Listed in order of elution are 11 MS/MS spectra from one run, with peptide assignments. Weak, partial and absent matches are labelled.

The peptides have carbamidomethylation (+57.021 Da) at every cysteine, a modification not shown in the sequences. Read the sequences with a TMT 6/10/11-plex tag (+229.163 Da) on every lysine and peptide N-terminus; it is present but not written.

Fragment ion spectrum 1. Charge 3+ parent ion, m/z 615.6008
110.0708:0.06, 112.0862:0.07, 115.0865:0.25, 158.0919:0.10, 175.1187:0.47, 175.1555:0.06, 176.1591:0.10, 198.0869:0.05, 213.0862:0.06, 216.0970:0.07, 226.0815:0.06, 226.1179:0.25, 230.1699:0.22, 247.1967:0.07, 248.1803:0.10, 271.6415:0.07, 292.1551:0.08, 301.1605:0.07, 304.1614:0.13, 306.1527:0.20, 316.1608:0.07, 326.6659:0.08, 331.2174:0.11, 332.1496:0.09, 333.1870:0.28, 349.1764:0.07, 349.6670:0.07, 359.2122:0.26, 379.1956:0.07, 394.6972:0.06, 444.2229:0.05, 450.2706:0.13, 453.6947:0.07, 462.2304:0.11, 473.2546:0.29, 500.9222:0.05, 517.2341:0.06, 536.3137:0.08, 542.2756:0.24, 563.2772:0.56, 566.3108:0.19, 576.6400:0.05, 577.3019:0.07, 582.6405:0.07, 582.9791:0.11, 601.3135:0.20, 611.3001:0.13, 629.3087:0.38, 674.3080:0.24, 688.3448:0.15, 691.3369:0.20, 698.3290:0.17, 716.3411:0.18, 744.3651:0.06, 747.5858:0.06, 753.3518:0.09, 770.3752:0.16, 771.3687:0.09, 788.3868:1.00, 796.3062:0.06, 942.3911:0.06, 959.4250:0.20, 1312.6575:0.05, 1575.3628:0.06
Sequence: ENS(ph)SSQDPQTEGTR
Probability: 90%
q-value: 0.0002; From protein: Poliovirus receptor (PVR, P15151); Species: Homo sapiens; Measured neutral mass: 1843.781 Da; Residues whose order the peaks leave open: S3-D7, G12-T13
Fragment matches:
  112.09 imm. R-17
  158.09 y1-17
  175.12 y1
  198.09 int SQ-18
  213.09 int DP
  216.10 int SQ
  226.12 int PQ
  230.17 intact tag
  316.16 y3-17
  331.22 a1
  333.19 y3
  359.21 b1
  394.70 y7^2
  444.22 y4-18
  462.23 y4
  473.25 b2
  542.28 b3-98
  563.28 y5
  629.31 b4-98
  674.31 y6-17
  691.34 y6
  716.34 b5-98
  770.38 y7-18
  771.37 y7-17
  788.39 y7
  796.31 b5-18
  959.43 b7-98

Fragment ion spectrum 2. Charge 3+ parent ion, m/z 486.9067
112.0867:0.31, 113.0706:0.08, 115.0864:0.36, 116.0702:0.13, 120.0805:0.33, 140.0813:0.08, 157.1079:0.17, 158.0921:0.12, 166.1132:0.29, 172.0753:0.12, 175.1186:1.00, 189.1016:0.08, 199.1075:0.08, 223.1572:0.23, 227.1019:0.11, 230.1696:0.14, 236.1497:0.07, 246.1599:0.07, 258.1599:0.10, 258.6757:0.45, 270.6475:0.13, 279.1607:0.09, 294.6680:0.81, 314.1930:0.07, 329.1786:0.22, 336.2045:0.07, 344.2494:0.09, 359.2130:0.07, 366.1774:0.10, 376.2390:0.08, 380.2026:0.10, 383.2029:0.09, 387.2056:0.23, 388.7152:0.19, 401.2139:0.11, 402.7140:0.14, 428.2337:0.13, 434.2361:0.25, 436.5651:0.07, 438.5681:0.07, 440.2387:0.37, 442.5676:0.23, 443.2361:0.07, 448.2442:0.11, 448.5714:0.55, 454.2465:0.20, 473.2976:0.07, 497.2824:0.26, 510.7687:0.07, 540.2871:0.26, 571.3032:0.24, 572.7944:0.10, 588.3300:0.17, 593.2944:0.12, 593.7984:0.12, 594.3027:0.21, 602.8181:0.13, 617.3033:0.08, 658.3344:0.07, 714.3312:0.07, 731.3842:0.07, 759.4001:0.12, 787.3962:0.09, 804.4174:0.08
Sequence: RSDS(ph)FPERR
Probability: 99%
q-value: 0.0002; From protein: Negative elongation factor E (NELFE, P18615); Species: Homo sapiens; Measured neutral mass: 1457.698 Da; Residues whose order the peaks leave open: R1-S2, S4-F5, P6-E7
Fragment matches:
  112.09 imm. R-17
  120.08 imm. F
  157.11 y1-18
  158.09 y1-17
  166.11 y2^2
  175.12 y1
  199.11 int PE-28
  227.10 int PE
  230.17 intact tag
  270.65 y4-17^2
  279.16 y4^2
  294.67 b3^2
  314.19 y2-17
  329.18 b4-98^2
  383.20 int PER
  387.21 y6-98^2
  402.71 b5-98^2
  443.24 y3-17
  454.25 parent-98^3
  473.30 b2
  540.29 y4-17
  571.30 b3-17
  588.33 b3
  804.42 b5-98

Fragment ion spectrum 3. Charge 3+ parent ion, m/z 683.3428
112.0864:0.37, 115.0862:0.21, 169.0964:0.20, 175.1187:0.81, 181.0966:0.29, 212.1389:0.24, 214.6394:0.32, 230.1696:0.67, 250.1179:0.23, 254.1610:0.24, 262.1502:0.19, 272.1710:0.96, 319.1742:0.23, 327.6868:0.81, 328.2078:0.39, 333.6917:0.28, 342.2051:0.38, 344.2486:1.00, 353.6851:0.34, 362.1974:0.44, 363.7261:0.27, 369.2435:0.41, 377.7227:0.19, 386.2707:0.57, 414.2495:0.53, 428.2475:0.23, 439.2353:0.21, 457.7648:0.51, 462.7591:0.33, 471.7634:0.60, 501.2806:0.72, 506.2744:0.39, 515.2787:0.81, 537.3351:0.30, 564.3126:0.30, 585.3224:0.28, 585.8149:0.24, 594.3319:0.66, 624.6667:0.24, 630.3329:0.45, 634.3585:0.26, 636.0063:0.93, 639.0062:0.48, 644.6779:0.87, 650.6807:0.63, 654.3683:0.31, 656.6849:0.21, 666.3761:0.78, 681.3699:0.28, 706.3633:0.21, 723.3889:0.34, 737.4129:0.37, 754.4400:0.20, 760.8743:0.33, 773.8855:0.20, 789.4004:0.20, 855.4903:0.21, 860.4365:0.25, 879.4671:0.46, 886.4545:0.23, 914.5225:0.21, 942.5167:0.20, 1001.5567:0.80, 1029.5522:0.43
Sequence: RPAEATSSPTS(ph)PERPR
Probability: 95%
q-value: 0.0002; From protein: Multiple myeloma tumor-associated protein 2 (MMTAG2, Q9BU76); Species: Homo sapiens; Measured neutral mass: 2047.007 Da; Residues whose order the peaks leave open: P2-E4, P9-S11, P12-E13
Fragment matches:
  112.09 imm. R-17
  169.10 int PA
  175.12 y1
  214.64 y3^2
  230.17 intact tag
  254.16 y2-18
  272.17 y2
  319.17 y5-17^2
  327.69 y5^2
  333.69 b4-17^2
  342.21 b4^2
  362.20 y6-98^2
  377.72 b5^2
  386.27 b1
  428.25 b6^2
  462.76 b7-18^2
  471.76 b7^2
  506.27 b8-18^2
  515.28 b8^2
  537.34 b3-17
  650.68 parent-98^3
  654.37 y5
  666.38 b4-17
  723.39 y6-98
  737.41 b5-17
  754.44 b5
  855.49 b6
  914.52 a7
  942.52 b7
  1001.56 a8
  1029.55 b8

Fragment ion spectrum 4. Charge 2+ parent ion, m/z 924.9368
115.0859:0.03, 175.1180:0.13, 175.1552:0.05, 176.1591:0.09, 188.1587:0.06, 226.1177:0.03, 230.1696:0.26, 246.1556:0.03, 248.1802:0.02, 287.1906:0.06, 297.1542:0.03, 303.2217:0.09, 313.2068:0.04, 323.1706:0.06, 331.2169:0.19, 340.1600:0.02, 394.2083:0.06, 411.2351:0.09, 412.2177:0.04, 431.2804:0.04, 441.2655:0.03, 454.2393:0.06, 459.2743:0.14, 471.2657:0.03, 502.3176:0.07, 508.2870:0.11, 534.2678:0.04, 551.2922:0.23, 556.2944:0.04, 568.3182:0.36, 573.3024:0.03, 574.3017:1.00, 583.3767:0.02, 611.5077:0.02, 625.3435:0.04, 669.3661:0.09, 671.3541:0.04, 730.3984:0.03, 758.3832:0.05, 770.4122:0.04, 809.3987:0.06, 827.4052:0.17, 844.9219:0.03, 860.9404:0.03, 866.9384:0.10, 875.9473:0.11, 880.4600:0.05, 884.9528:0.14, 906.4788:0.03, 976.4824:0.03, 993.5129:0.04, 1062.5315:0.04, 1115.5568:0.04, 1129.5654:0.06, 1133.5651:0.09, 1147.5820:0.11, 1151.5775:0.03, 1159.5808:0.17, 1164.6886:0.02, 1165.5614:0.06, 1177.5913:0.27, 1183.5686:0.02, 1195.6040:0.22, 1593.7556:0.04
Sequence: TQDPSS(ph)PGTTPPQAR
Probability: 98%
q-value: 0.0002; From protein: Chromatin assembly factor 1 subunit B (CHAF1B, Q13112); Species: Homo sapiens; Measured neutral mass: 1847.859 Da; Residues whose order the peaks leave open: S6-G8, P12-Q13
Fragment matches:
  175.12 y1
  226.12 int PQ
  230.17 intact tag
  246.16 y2
  297.15 int PQA
  303.22 a1
  323.17 int PPQ
  331.22 b1
  394.21 int PPQA
  431.28 a2
  441.27 b2-18
  454.24 y4-17
  459.27 b2
  471.27 y4
  551.29 y5-17
  556.29 b3-18
  568.32 y5
  574.30 b3
  669.37 y6
  671.35 b4
  758.38 b5
  770.41 y7
  827.41 b6-98
  875.95 parent-98^2
  906.48 y9-18
  993.51 y10-98
  1177.59 y12-98
  1183.57 b10-98

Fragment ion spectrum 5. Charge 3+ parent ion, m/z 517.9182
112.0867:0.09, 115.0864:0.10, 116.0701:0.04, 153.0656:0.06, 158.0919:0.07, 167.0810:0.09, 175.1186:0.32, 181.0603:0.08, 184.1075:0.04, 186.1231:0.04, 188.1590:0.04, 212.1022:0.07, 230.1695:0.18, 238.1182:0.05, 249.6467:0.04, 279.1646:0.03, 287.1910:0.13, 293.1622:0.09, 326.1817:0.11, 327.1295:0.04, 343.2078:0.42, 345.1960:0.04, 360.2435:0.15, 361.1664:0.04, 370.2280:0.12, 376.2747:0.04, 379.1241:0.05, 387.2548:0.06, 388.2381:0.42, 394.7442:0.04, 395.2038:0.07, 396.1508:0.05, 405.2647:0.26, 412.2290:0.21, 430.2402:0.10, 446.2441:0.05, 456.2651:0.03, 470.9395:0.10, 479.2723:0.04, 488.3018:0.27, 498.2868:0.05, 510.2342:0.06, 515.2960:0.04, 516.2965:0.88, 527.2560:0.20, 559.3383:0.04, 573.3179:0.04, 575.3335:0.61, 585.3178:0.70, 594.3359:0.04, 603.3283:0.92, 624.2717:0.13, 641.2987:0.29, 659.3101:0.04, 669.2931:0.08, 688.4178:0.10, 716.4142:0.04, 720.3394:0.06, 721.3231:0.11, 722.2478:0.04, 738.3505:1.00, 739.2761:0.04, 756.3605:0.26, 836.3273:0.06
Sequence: GTQSIPNDS(ph)PAR
Probability: 99%
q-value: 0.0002; From protein: Coordinator of PRMT5 and differentiation stimulator (COPRS, Q9NQ92); Species: Homo sapiens; Measured neutral mass: 1550.733 Da; Residues whose order the peaks leave open: N7-S9, P10-A11
Fragment matches:
  112.09 imm. R-17
  158.09 y1-17
  175.12 y1
  184.11 int PN-28
  212.10 int PN
  230.17 intact tag
  287.19 b1
  326.18 y3-17
  327.13 int PND
  343.21 y3
  360.24 a2
  370.23 b2-18
  388.24 b2
  412.23 y4-98
  488.30 a3
  498.29 b3-18
  516.30 b3
  527.26 y5-98
  575.33 a4
  585.32 b4-18
  603.33 b4
  624.27 y11-18^2
  641.30 y6-98
  688.42 a5
  716.41 b5
  722.25 y6-17
  738.35 y7-98
  739.28 y6
  836.33 y7

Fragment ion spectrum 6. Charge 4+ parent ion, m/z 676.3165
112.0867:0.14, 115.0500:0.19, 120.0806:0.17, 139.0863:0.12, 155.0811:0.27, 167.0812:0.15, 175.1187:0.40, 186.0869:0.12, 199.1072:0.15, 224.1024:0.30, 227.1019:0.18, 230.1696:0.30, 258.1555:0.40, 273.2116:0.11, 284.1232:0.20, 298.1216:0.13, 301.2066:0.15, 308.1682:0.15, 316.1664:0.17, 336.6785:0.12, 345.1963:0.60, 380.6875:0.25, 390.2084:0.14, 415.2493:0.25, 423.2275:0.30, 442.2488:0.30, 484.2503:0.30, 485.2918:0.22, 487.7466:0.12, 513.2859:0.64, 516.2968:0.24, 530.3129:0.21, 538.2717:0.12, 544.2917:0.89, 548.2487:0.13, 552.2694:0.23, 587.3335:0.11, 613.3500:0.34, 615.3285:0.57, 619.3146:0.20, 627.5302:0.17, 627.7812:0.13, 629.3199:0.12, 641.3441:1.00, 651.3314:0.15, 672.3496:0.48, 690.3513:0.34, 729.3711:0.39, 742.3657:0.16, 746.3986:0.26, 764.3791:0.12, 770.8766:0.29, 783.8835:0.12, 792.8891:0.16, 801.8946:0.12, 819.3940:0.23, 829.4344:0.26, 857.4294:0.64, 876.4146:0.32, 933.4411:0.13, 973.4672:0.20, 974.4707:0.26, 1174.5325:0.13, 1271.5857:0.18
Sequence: ANEAGGQVGPEAPRPPETS(ph)PEM(ox)R
Probability: 80%
Runners-up: ANEAGGQVGPEAPRPPET(ph)SPEM(ox)R (10%)
From protein: EH domain-binding protein 1-like protein 1 (EHBP1L1, Q8N3D4); Species: Homo sapiens; Measured neutral mass: 2701.237 Da
Fragment matches for the first candidate:
  112.09 imm. R-17
  175.12 y1
  186.09 int AGG
  230.17 intact tag
  258.16 y2-64
  273.21 a1
  284.12 int GPE
  301.21 b1
  415.25 b2
  484.25 y4-64
  516.30 a3
  544.29 b3
  548.25 y4
  587.33 a4
  615.33 b4
  672.35 b5
  729.37 b6
  829.43 a7
  857.43 b7

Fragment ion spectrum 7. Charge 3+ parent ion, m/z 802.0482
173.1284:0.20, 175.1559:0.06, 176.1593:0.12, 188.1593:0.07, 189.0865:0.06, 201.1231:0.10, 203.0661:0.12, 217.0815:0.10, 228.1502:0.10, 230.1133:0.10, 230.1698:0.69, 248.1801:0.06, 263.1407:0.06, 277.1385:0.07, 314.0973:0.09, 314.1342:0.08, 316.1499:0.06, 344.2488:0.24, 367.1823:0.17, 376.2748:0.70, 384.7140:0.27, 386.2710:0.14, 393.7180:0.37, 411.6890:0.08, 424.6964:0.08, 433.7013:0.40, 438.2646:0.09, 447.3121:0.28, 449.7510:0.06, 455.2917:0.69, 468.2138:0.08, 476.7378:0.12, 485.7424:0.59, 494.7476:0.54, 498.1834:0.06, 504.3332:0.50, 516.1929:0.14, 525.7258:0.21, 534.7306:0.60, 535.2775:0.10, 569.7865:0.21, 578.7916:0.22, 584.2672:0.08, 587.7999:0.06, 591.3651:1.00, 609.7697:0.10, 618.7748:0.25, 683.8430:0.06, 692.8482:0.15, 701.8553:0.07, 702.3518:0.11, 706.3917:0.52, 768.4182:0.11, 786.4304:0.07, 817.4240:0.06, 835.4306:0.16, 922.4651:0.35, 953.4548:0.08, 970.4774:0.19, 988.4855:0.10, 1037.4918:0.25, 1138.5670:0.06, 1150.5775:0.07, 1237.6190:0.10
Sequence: RS(ph)PTDSDVSLDSEDSGAK
Probability: 95%
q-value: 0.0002; From protein: Isoform 2 of Synaptopodin (SYNPO, Q8N3V7-2); Species: Homo sapiens; Measured neutral mass: 2403.123 Da; Residues whose order the peaks leave open: P3-D5, S6-D7
Fragment matches:
  173.13 int SL-28
  189.09 int TD-28
  201.12 int SL
  203.07 int DS
  217.08 int TD
  228.15 b2-98^2
  230.17 intact tag
  277.14 b2^2
  314.13 int PTD
  316.15 int SLD
  367.18 b4-18^2
  376.27 y1
  384.71 b5-98^2
  386.27 b1
  424.70 b5-18^2
  433.70 b5^2
  447.31 y2
  455.29 b2-98
  468.21 b6-18^2
  485.74 b7-98^2
  504.33 y3
  516.19 int PTDSD
  525.73 b7-18^2
  534.73 b7^2
  535.28 b8-98^2
  578.79 b9-98^2
  584.27 b8^2
  591.37 y4
  618.77 b9-18^2
  692.85 b11-98^2
  706.39 y5
  768.42 b5-98
  817.42 y6-18
  835.43 y6
  922.47 y7
  970.48 b7-98
  1037.49 y8
  1150.58 y9
  1237.62 y10

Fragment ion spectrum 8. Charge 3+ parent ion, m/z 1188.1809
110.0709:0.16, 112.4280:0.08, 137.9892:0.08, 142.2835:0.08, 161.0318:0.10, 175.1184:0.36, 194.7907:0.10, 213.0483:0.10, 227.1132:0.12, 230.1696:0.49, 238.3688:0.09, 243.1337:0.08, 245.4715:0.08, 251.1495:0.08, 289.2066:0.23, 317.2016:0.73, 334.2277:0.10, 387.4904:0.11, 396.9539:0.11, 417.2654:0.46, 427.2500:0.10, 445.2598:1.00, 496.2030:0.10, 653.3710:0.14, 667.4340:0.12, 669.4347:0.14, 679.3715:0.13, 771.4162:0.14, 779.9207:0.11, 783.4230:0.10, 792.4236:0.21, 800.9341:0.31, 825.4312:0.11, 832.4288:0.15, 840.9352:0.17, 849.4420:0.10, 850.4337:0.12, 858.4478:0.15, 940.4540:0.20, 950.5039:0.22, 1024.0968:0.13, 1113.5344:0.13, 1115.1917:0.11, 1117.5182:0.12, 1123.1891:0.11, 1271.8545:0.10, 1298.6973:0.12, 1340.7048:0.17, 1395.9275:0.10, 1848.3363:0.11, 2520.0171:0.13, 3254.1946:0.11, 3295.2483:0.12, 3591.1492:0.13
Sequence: SQPPGEDS(ph)DT(ph)DVDDDSRPPGRPAEVHLER
Probability: 85%
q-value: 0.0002; From protein: Mediator of DNA damage checkpoint protein 1 (MDC1, Q14676); Species: Homo sapiens; Measured neutral mass: 3561.521 Da; Residues whose order the peaks leave open: P3-E6, S8-D14, S16-R17, P18-R21, P22-E24, V25-E28
Fragment matches:
  110.07 imm. H
  175.12 y1
  230.17 intact tag
  243.13 int LE
  251.15 int HL
  289.21 a1
  317.20 b1
  417.27 a2
  427.25 b2-18
  445.26 b2
  496.20 int PPGED
  653.37 y5
  679.37 y12^2
  792.42 y14-17^2
  800.93 y14^2
  825.43 b6
  849.44 y15-18^2
  858.45 y15^2
  940.45 b7
  950.50 y8
  1340.70 y12-17

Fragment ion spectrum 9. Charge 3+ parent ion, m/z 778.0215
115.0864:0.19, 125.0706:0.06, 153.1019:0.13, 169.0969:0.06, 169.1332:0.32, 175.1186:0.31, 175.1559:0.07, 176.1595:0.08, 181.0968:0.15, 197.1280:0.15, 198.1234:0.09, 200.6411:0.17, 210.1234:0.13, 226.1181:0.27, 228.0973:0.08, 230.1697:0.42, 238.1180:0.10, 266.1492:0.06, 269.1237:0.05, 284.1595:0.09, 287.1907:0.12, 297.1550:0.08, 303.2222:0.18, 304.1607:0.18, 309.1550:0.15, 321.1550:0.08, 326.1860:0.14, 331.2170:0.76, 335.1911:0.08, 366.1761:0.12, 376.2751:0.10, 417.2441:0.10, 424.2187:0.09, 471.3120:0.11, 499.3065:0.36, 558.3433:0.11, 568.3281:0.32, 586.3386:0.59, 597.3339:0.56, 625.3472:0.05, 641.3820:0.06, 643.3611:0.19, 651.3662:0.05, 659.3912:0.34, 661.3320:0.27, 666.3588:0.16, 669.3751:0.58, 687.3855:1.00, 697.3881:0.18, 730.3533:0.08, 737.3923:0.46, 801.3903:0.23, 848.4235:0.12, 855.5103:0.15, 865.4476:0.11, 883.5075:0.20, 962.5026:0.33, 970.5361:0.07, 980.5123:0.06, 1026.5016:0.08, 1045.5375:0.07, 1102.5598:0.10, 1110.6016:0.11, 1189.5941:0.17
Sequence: TPASTPVSGT(ph)PQAS(ph)PM(ox)IER
Probability: 98%
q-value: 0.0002; From protein: BAR/IMD domain-containing adapter protein 2-like 1 (BAIAP2L1, Q9UHR4); Species: Homo sapiens; Measured neutral mass: 2331.043 Da; Residues whose order the peaks leave open: P2-A3, P6-V7, G9-S14, P15-M16
Fragment matches:
  169.10 int PA
  169.13 int PV-28
  175.12 y1
  197.13 int PV
  198.12 int PQ-28
  226.12 int PQ
  230.17 intact tag
  266.15 int PVS-18
  284.16 int PVS
  297.16 int PQA
  303.22 a1
  304.16 y2
  331.22 b1
  417.24 y3
  471.31 a3
  499.31 b3
  558.34 a4
  568.33 b4-18
  586.34 b4
  597.33 y5-64
  659.39 a5
  661.33 y5
  669.38 b5-18
  687.39 b5
  730.35 y6-98
  801.39 y7-98
  855.51 a7
  883.51 b7
  970.54 b8
  1026.50 y9-98
  1110.60 b10-98

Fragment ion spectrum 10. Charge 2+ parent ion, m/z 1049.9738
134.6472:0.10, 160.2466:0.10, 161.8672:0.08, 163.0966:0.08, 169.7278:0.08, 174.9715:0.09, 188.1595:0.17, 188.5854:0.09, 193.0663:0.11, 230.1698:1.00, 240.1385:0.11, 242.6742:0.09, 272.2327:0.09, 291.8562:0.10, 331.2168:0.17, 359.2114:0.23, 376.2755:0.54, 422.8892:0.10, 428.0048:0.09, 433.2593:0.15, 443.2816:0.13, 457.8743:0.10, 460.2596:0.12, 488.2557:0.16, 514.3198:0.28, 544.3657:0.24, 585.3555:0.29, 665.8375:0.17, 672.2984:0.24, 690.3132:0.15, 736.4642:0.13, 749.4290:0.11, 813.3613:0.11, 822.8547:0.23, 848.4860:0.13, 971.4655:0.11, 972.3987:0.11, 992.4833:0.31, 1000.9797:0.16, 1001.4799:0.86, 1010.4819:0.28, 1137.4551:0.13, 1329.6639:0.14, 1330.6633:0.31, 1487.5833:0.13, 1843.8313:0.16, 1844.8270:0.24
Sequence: EES(ph)DGEYDEFGRK
Probability: 65%
Runners-up: EESDGEY(ph)DEFGRK (25%)
From protein: Zinc finger Ran-binding domain-containing protein 2 (ZRANB2, O95218); Species: Homo sapiens; Measured neutral mass: 2097.933 Da
Fragment matches for the first candidate:
  230.17 intact tag
  331.22 a1
  359.21 b1
  376.28 y1
  460.26 a2
  488.26 b2
  672.30 b4-98
  736.46 y4
  848.49 y5-17
  1000.98 parent-98^2
  1329.66 y9

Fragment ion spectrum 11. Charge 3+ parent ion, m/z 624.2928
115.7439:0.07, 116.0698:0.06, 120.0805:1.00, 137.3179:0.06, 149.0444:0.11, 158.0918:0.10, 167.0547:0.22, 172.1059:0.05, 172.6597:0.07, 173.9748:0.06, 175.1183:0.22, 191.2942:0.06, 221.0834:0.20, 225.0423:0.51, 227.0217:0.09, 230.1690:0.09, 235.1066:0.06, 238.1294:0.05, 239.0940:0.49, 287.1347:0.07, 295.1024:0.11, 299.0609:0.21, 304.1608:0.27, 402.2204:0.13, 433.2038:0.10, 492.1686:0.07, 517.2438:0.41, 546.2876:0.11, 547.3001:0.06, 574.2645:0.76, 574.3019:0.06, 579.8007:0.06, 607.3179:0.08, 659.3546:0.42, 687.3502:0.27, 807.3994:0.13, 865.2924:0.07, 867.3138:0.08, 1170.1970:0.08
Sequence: GDDGIFDDNFIEER
Probability: 99%
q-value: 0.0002; From protein: Sorting nexin-3 (SNX3, O60493); Species: Homo sapiens; Measured neutral mass: 1869.857 Da; Residues whose order the peaks leave open: G1-D2, F6-D8, N9-F10
Fragment matches:
  120.08 imm. F
  158.09 y1-17
  175.12 y1
  230.17 intact tag
  287.13 y2-17
  304.16 y2
  402.22 b2
  433.20 y3
  492.17 int FDDN
  517.24 b3
  546.29 y4
  574.26 b4
  659.35 a5
  687.35 b5
  807.40 y6

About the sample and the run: Organism(s): Homo sapiens. Conditions of this sample: material: biliary tract cancer cells; strain: KKU-100; time: 30 min; extract: Fe(III)-IMAC phosphopeptide enrichment. Peptides were produced with trypsin as the protease. Spectra from Q Exactive.